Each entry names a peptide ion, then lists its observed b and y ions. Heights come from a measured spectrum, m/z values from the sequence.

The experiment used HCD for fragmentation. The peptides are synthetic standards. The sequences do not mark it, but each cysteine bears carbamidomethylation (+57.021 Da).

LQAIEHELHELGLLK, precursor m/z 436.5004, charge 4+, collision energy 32
147.113	999	y1
242.150	380	b2
260.197	594	y2
313.187	158	b3
373.281	76	y3
396.896	105	y10 3+
405.248	335	y7 2+
430.302	445	y4
439.910	92	y11 3+
461.790	74	y8 2+
477.605	125	y12 3+
501.284	180	y13 3+
526.311	117	y9 2+
532.963	26	b14 3+
543.386	412	y5
594.840	702	y10 2+
600.804	119	b10 2+
657.346	29	b11 2+
659.362	471	y11 2+
672.429	537	y6
685.857	120	b12 2+
715.904	202	y12 2+
751.422	61	y13 2+
809.488	298	y7
821.415	52	b7
922.572	205	y8
934.499	47	b8
1051.615	175	y9
1188.674	31	y10
1317.716	21	y11

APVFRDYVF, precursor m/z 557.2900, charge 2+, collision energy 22
166.086	754	y1
169.097	179	b2
265.155	164	y2
268.166	111	b3
343.685	7	b6 2+
415.234	32	b4
425.216	349	b7 2+
428.218	6	y3
473.245	53	y7 2+
474.751	890	b8 2+
521.771	731	y8 2+
571.335	53	b5
686.362	41	b6
699.346	71	y5
846.414	337	y6
849.425	460	b7
945.483	383	y7
948.494	999	b8
1042.536	50	y8

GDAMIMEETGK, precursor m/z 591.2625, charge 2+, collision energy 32
147.113	37	y1
173.056	99	b2
204.134	86	y2
244.093	642	b3
305.182	246	y3
375.133	159	b4
404.199	23	y7 2+
434.225	153	y4
469.720	5	y8 2+
488.217	33	b5
563.267	235	y5
694.308	999	y6
807.392	844	y7
938.432	201	y8
1009.469	74	y9

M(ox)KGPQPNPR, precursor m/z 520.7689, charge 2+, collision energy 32
175.119	236	y1
276.138	315	b2
333.159	140	b3
447.251	123	y8 2+
483.267	365	y4
708.379	470	y6
765.400	999	y7

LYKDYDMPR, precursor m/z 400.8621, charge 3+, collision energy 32
136.589	45	y2 2+
175.119	515	y1
202.110	4	y3 2+
260.642	7	b4 2+
272.172	862	y2
277.155	24	b2
399.687	6	b6 2+
403.212	942	y3
462.716	262	y7 2+
518.239	255	y4
520.277	51	b4
544.247	55	y8 2+
681.302	468	y5
796.329	999	y6
924.424	68	y7

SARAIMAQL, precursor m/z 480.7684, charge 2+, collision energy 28
132.102	305	y1
159.076	15	b2
250.153	11	b5 2+
260.160	92	y2
315.178	70	b3
315.673	66	b6 2+
331.198	26	y3
351.192	139	b7 2+
386.215	43	b4
401.734	24	y7 2+
415.221	30	b8 2+
462.238	12	y4
499.299	397	b5
630.339	972	b6
701.376	999	b7
802.460	56	y7
829.435	549	b8